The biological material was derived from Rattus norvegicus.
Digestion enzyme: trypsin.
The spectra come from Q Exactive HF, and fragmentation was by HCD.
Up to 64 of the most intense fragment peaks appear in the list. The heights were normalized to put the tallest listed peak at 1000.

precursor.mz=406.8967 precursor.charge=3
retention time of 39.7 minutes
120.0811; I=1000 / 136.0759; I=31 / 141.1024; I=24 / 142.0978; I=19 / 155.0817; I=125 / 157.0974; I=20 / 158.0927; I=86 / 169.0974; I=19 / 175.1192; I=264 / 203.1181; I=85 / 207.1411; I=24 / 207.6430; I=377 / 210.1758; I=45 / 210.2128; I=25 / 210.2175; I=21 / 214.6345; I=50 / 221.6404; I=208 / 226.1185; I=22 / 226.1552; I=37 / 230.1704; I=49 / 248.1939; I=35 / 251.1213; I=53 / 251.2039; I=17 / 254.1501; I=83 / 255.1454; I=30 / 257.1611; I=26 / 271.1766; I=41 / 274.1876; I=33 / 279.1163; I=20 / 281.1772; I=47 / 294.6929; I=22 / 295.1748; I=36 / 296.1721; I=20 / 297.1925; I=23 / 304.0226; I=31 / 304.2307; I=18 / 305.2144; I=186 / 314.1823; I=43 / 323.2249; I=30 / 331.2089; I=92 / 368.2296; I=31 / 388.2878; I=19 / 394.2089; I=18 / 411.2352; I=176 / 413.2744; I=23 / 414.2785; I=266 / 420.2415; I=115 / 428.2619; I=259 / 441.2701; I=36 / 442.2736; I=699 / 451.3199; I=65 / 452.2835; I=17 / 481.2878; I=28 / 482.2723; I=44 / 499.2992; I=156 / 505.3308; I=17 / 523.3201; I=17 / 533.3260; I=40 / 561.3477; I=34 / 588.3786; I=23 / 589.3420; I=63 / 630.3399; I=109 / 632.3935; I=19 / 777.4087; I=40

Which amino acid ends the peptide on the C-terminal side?
It is arginine (R).

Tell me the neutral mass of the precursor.
The m/z less the proton mass (1.00728), all multiplied by 3, is 1217.668 Da.

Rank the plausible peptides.
(tmtpro)-HFMAPGVR, probability 99%

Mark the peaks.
{"y1": 175.1192, "y2": 274.1876, "y3": 331.2089, "y4": 428.2619, "y4++": 214.6345, "y5": 499.2992, "y6": 630.3399, "y7": 777.4087, "b1": 442.2736, "b1++": 221.6404, "b2": 589.3420, "b2++": 295.1748, "y1-NH3": 158.0927, "y2-NH3": 257.1611, "y3-NH3": 314.1823, "y4-NH3": 411.2352, "y5-NH3": 482.2723, "a1": 414.2785, "a2": 561.3477, "internal AP-CO": 141.1024, "internal PG": 155.0817, "internal GV": 157.0974, "internal AP": 169.0974, "internal APG": 226.1185, "internal FM-CO": 251.1213, "internal PGV": 254.1501, "internal FM": 279.1163, "immonium F": 120.0811, "intact tag": 305.2144}

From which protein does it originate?
Acyl-coenzyme A thioesterase 1 (Acot1, O88267), residues 128 to 135 (not unique: other genes encoding it, 7).

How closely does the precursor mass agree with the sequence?
Calculated m/z 406.8961 implies an error of +1.5 ppm.